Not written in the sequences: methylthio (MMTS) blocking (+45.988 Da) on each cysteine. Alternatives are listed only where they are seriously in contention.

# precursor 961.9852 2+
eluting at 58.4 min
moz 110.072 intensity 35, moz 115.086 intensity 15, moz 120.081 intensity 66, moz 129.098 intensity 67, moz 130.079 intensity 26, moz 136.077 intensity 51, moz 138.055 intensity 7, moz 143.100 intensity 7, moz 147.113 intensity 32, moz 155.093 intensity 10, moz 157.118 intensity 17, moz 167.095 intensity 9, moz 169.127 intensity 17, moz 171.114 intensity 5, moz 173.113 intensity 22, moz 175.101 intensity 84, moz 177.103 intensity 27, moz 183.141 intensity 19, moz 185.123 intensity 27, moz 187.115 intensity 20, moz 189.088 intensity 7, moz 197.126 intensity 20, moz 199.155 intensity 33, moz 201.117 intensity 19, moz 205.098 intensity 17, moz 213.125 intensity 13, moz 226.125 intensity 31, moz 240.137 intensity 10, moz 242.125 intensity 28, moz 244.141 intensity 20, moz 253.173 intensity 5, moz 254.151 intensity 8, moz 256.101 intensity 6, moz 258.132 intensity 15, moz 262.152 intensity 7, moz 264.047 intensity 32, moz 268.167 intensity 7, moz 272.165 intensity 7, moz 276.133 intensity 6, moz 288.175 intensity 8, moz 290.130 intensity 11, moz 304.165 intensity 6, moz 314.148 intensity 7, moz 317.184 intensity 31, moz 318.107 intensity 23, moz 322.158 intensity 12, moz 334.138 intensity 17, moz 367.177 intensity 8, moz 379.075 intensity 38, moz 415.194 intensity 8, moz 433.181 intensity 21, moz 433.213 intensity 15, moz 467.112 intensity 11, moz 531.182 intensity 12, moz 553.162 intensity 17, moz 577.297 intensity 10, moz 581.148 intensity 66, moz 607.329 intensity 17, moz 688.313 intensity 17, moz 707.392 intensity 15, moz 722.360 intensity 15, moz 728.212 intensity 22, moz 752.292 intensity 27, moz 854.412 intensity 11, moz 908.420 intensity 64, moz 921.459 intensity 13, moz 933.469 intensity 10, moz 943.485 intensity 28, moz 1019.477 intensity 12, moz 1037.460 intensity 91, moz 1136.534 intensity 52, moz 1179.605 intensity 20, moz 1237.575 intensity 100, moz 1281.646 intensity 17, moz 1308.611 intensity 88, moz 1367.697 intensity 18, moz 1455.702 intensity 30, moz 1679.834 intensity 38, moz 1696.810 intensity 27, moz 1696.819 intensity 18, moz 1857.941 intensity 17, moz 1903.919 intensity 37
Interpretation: ILGPSFATVEGEDTSMLR (firm, 99%)
Formula: C83H135N21O29S
Error: +5.4 ppm
Explained intensity: 30%
Bond coverage: 9 of 17
Order taken from the database: G3-S5, G11-E12, T14-R18
What each peak is:
607.329  y5
722.360  y6
908.420  y8
1037.460  y9
1136.534  y10
1237.575  y11
1308.611  y12
1455.702  y13
1696.810  y16
254.151  internal ATV-H2O
268.167  internal LGP
272.165  internal ATV
433.213  internal TSML
120.081  F immonium

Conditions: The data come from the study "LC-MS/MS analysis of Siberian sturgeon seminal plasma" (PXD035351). This sample is of Acipenser baerii origin. The sample: material: seminal plasma; treatment: LH-RH injection. The digesting enzyme was trypsin. Acquired on Orbitrap Exploris 480.